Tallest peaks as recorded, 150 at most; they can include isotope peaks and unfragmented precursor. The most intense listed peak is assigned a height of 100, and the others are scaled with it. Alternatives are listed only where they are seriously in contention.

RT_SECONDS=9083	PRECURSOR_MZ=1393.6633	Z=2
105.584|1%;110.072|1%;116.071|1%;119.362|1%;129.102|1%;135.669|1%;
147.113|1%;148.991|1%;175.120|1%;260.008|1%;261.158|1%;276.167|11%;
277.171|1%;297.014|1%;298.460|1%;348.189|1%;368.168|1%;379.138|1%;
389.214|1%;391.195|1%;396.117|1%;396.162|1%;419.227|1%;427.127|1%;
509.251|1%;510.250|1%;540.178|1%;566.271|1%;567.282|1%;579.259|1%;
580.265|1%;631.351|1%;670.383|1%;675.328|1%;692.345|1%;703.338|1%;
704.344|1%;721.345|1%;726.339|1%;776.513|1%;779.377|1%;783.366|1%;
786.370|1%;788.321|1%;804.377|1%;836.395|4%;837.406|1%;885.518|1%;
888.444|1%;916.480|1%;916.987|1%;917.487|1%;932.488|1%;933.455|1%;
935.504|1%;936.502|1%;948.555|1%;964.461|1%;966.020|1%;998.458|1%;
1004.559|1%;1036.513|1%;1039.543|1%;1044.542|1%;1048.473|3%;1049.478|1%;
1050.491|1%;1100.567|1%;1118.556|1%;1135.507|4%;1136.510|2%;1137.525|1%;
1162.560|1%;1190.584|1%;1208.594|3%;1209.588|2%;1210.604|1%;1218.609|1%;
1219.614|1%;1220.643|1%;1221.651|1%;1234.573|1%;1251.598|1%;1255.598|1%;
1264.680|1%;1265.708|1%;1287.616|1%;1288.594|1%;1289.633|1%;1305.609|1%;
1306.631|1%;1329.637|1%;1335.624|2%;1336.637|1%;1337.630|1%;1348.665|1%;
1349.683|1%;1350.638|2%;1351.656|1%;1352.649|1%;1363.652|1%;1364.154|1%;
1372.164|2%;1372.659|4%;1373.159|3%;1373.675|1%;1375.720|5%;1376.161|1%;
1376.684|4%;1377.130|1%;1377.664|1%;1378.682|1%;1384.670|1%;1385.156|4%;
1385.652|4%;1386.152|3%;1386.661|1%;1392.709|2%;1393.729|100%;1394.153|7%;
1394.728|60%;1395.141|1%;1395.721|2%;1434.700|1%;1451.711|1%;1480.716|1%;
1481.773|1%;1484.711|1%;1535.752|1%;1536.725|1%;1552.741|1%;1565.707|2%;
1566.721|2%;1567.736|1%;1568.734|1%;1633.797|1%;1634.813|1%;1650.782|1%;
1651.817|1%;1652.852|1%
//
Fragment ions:
147.113,y1 +K
261.158,y3 +GG
348.189,y4 +S
419.227,y5 +A
579.259,y6 +C[Carbamidomethyl]
692.345,y7 +L
779.377,y8 +S
836.395,y9 +G
1048.473,y11 +PD
1135.507,y12 +S
1234.573,y13 +V
1335.624,y14 +T
1434.700,y15 +V
1535.752,y16 +T
396.162,b3 +[Carbamyl]-TNH
509.251,b4 +I
566.271,b5 +G
703.338,b6 +H
804.377,b7 +T
1251.598,b11
1451.711,b13 +TV
1552.741,b14 +T
1651.817,b15 +V
129.102,y1-H2O
675.328,y7-NH3
1255.598,y25-H2O 2+
379.138,b3-NH3
786.370,b7-H2O
1633.797,b15-H2O
1634.813,b15-NH3
368.168,a3
1384.670,precursor-H2O 2+
1385.156,precursor-NH3 2+
110.072,H immonium
510.250,b4 iso1
580.265,y6 iso1
704.344,b6 iso1
1049.478,y11 iso1
1050.491,y11 iso2
1136.510,y12 iso1
1336.637,y14 iso1
1337.630,y14 iso2
1385.652,precursor-NH3 2+ iso1
1386.152,precursor-NH3 2+ iso2
1386.661,precursor-NH3 2+ iso3
Peptide matches:
1. [Carbamyl]-TNHIGHTGYLNTVTVSPDGSLC[Carbamidomethyl]ASGGK - high, 99%
Modifications: carbamylation on the N-terminus and carbamidomethylation on C22; Formula: C116H184N36O42S; Theoretical neutral mass: 2785.3090 Da; Bond coverage: 19 of 26; From protein: Small ribosomal subunit protein RACK1 (RACK1, P63244); Residues: 186-212; Taxon: Homo sapiens; Precursor neutral mass: 2785.312 Da

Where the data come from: Sample source (organism): Homo sapiens. Sample details: material: cell line; strain: KURAMOCHI. Proteolysis: trypsin. Tandem mass spectra were obtained by HCD.